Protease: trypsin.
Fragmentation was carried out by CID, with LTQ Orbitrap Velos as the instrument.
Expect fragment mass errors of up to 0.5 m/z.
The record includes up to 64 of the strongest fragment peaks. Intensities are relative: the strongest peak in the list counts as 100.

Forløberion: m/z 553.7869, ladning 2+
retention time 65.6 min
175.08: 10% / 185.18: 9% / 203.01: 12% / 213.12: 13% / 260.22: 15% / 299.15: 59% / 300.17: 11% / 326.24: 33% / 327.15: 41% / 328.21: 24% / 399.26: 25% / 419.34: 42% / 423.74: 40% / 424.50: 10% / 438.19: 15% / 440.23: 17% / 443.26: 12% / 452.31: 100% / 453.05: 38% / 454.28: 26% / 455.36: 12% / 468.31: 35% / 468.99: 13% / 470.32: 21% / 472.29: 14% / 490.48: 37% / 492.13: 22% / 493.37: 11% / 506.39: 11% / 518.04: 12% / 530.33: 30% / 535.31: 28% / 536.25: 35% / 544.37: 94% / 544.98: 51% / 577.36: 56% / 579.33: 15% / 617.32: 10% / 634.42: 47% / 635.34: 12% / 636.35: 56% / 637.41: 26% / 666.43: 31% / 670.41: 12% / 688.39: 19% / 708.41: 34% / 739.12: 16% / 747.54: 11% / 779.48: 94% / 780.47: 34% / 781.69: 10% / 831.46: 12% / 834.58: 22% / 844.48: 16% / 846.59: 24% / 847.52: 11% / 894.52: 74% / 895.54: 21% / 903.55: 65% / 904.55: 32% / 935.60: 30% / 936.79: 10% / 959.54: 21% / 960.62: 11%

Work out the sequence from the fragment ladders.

From precursor m/z 553.7869 and charge 2+, the neutral mass comes to 1105.559 Da.

y ions: C-terminus first, starting mass water plus a proton (19.018):
y1 175.08: +156.06 = R
y3 419.34: +244.26 = maybe D + E, or F + P, or L/I + M, or M(+15.99) + P; order not shown
y4 490.48: +71.14 = A
y5 577.36: +86.88 = S
y6 708.41: +131.05 = M
y7 779.48: +71.07 = A
y8 894.52: +115.04 = D
Beyond the last y ion, up to the whole peptide (MH+): 212.05 = maybe D + P, or L/I + V; order not shown

From a start of one proton (1.007), the b ions read from the N-terminal end:
b2 213.12: +212.11 = maybe D + P, or L/I + V; order not shown
b? 399.26: +186.14 = maybe W, or A + D, or E + G, or S + V; order not shown
b? 530.33: +131.07 = M
b? 617.32: +86.99 = S
b? 688.39: +71.07 = A
MH+ less water exceeds the last b ion by 400.17, corresponding to an unassigned stretch

Sequence with mass gaps: <gap 212.11>DAMSA<gap 244.26>R.

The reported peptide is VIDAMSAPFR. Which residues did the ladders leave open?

VI weighs 212.152, for the gap of 212.11.
PF weighs 244.121, for the gap of 244.26.
The peptide's calculated mass is 1105.559 Da.

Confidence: firm, 99%
Fragment assignments: 779.48 is y7 | 894.52 is y8 | 577.36 is y5 | 544.98 is p-H2O++ | 419.34 is y3 | 490.48 is y4 | 708.41 is y6 | 780.47 is y7 M+1 | 530.33 is b5 | 399.26 is b4 | 895.54 is y8 M+1 | 688.39 is b7 | 472.29 is y4-H2O | 213.12 is b2 | 670.41 is b7-H2O | 617.32 is b6 | 175.08 is y1 | 185.18 is a2